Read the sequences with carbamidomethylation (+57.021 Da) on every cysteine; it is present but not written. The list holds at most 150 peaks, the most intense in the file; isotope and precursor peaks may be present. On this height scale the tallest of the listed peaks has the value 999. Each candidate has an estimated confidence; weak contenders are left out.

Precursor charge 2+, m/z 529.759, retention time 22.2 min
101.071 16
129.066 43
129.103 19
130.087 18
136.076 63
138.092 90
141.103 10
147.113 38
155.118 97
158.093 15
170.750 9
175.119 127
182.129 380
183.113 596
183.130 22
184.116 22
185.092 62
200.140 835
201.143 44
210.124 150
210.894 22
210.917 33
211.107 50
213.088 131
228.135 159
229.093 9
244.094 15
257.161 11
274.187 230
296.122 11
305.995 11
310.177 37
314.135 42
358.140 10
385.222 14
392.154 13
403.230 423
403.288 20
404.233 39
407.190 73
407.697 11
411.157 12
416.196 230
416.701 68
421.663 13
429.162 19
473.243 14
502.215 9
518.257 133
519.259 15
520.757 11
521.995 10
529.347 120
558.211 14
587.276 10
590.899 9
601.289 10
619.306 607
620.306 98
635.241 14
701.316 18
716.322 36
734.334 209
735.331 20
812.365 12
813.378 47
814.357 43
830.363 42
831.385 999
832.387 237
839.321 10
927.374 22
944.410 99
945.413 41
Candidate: QVPDTN(+0.98)EVR
Confidence: secure
Elemental formula: C43H71N13O18
Share of listed intensity explained: 72%
Bonds covered: 7 of 8
Protein's organism: Clostridioides difficile
Measured neutral mass: 1057.503 Da
Residues whose order the peaks leave open: Q1-V2
What each peak is: 101.071 -> a1, 158.093 -> y1-NH3, 175.119 -> y1, 185.092 -> internal PD-CO, 200.140 -> a2, 201.143 -> a2 13C, 210.124 -> b2-H2O, 211.107 -> b2-NH3, 213.088 -> internal PD, 228.135 -> b2, 257.161 -> y2-NH3, 274.187 -> y2, 296.122 -> internal PDT-H2O, 314.135 -> internal PDT, 385.222 -> y3-H2O, 403.230 -> y3, 404.233 -> y3 13C, 407.190 -> y7-H2O++, 416.196 -> y7++, 416.701 -> y7++ 13C, 429.162 -> internal PDTN(+0.98), 518.257 -> y4, 519.259 -> y4 13C, 520.757 -> precursor-H2O++, 601.289 -> y5-H2O, 619.306 -> y5, 620.306 -> y5 13C, 716.322 -> y6-H2O, 734.334 -> y6, 735.331 -> y6 13C, 813.378 -> y7-H2O, 814.357 -> y7-NH3, 831.385 -> y7, 832.387 -> y7 13C

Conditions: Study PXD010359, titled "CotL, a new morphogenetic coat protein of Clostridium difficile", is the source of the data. The biological source of the sample is Clostridioides difficile 630. Conditions of this sample: strain: 630; material: spores; extract: total spore proteins, urea 8 M. Digest: trypsin. MS instrument: Q Exactive HF | fragmentation: HCD.